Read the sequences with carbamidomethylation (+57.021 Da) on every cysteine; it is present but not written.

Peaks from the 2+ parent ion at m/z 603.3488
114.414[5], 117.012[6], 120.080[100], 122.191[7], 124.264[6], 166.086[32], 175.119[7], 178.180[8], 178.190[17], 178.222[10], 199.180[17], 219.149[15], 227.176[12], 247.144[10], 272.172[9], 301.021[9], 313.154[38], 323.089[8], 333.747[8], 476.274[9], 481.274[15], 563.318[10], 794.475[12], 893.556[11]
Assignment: LISPNLGVVFF (85%); alternatively something unlisted (15%)
Modified residues: none; Calculated monoisotopic mass: 1204.6856 Da; Precursor mass error: -2.1 ppm; Explained intensity: 66%; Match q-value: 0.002; From protein: Microtubule-associated protein 1S (MAP1S, Q66K74); Organism: Homo sapiens; Observed mass: 1204.683 Da
Annotated peaks:
120.080,imm F
166.086,y1
199.180,a2
219.149,int VF-CO
227.176,b2
247.144,int VF
313.154,y2
481.274,int PNLGV
794.475,b8

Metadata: The sample is from Homo sapiens. Conditions of this sample: material: retinal pigment epithelium, organelle-enriched fraction; clinical group: early AMD (Minnesota Grading System stage 2). Digested with trypsin. The instrument used was Orbitrap Fusion Lumos.